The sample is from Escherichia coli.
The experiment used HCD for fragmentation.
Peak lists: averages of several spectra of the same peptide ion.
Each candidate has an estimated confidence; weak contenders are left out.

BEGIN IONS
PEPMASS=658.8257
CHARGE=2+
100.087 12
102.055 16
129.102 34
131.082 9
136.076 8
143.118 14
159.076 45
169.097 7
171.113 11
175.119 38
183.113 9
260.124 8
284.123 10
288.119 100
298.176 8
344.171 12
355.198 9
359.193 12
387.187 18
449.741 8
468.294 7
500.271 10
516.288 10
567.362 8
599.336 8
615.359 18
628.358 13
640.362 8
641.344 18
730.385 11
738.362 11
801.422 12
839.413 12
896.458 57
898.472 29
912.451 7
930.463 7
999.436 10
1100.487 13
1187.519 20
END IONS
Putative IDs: {"TGEVP[+31.9898]ADVAAQAR": 0.99}
PTMs: dioxidation on P5; Calculated mass: 1315.6368 Da; Cleavages seen: 8 of 12; From protein: 2-iminobutanoate/2-iminopropanoate deaminase (ridA, P0AF93); Protein positions: 39-51; Taxon: Escherichia coli; Residues whose order the peaks leave open: T1-G2, A9-A12
Matched peaks: 175.119: y1 | 516.288: y5 | 615.359: y6 | 730.385: y7 | 801.422: y8 | 930.463: y9 | 159.076: b2 | 288.119: b3 | 387.187: b4 | 912.451: y9-H2O | 131.082: a2 | 260.124: a3 | 359.193: a4 | 143.118: internal VA-CO | 171.113: internal VA | 102.055: imm(E)